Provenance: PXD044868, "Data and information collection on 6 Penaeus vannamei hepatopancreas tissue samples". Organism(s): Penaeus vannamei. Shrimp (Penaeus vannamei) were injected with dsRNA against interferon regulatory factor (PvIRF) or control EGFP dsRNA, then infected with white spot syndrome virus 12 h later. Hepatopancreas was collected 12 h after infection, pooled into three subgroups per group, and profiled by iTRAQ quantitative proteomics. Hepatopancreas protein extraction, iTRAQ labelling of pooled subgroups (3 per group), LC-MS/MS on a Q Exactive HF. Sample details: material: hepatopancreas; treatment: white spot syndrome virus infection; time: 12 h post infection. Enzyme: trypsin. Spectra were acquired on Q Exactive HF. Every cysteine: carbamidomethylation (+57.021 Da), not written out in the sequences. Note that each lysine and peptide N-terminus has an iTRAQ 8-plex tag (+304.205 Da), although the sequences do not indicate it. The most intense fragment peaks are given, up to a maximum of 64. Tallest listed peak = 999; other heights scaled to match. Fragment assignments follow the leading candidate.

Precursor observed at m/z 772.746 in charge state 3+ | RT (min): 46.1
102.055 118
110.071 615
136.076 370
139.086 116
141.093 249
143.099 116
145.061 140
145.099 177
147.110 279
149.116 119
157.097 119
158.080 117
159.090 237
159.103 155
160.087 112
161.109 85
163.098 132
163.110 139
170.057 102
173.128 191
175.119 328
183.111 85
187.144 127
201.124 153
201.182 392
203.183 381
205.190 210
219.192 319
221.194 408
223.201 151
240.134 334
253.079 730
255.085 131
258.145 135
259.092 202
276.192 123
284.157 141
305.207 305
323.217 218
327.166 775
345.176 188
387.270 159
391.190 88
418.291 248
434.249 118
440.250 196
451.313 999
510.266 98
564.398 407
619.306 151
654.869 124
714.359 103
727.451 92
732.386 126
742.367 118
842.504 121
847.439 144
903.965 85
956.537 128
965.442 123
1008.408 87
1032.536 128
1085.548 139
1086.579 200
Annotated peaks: 175.119 = y1, 418.291 = b1, 619.306 = y10-NH3++
Top hit: LLGRGGFGFVFQGACRNR
Chance of being right: 20%
Runners-up: EVDQVIGDHEGPLLPSHLG, 10%; something else, 70%
More than one peptide fits the precursor and some of the fragments.
Observed mass: 2315.216 Da